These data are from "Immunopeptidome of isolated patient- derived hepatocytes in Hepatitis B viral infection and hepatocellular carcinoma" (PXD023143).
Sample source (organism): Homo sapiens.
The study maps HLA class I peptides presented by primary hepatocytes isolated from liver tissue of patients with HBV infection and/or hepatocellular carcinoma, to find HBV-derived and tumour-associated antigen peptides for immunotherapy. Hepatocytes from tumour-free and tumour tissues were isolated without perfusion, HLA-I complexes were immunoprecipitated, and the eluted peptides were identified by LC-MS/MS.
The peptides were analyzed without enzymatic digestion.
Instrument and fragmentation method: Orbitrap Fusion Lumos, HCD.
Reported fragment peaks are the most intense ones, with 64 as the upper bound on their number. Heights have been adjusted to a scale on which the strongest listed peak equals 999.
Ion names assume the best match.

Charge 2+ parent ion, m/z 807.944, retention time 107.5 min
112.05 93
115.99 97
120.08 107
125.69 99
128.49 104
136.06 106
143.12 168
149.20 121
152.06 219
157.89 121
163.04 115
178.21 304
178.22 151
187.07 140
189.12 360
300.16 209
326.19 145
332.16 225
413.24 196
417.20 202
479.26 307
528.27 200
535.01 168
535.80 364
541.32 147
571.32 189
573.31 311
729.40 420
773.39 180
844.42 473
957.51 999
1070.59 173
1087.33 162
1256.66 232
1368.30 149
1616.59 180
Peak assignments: y2 (189.12) | b3 (332.16) | b5 (573.31) | b7 (729.40) | b8 (844.42) | b9 (957.51) | b10 (1070.59) | b12 (1256.66) | internal AD (187.07) | internal LAD (300.16) | internal DLLA (413.24)
Proposed peptide: ALM[Oxidation]LQGVDLLADAVAV, 0.99
Modified residues: oxidation on M3
Molecular formula: C71H123N17O23S
Calculated mass: 1613.8698 Da
Share of listed intensity explained: 47%
Source protein: 60 kDa heat shock protein, mitochondrial (HSPD1, P10809)